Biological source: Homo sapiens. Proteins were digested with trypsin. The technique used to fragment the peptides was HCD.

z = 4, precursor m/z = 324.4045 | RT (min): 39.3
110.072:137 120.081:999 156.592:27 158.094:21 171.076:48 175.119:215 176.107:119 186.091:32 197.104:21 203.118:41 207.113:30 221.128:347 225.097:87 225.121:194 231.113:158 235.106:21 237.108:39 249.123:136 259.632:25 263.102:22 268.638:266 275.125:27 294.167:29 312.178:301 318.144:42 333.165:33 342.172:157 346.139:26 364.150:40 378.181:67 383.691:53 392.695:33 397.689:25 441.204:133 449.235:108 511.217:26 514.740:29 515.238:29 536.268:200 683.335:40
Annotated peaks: [(175.119, "y1"), (312.178, "y2"), (156.592, "y2(2+)"), (449.235, "y3"), (225.121, "y3(2+)"), (536.268, "y4"), (268.638, "y4(2+)"), (683.335, "y5"), (342.172, "y5(2+)"), (392.695, "y6(2+)"), (249.123, "b2"), (511.217, "b4"), (158.094, "y1-NH3"), (294.167, "y2-H2O"), (259.632, "y4-H2O(2+)"), (333.165, "y5-H2O(2+)"), (383.691, "y6-H2O(2+)"), (441.204, "y7-H2O(2+)"), (514.740, "y8-H2O(2+)"), (231.113, "b2-H2O"), (378.181, "b3-H2O"), (221.128, "a2"), (197.104, "int SH-CO"), (207.113, "int FS-CO"), (225.097, "int SH"), (235.106, "int FS"), (263.102, "int FD"), (275.125, "int HH"), (346.139, "int TFD-H2O"), (364.150, "int TFD"), (110.072, "immonium H"), (120.081, "immonium F"), (515.238, "y8-H2O(2+) 13C")]
Peptide matches:
* FTFDTFSHHR | 99%
Modified residues: none; Molecular formula: C60H79N17O16; Bonds covered: 7 of 9; Protein's organism: Homo sapiens; Precursor neutral mass: 1293.589 Da; Order not fixed by the main ion series: F1-T2, F3-D4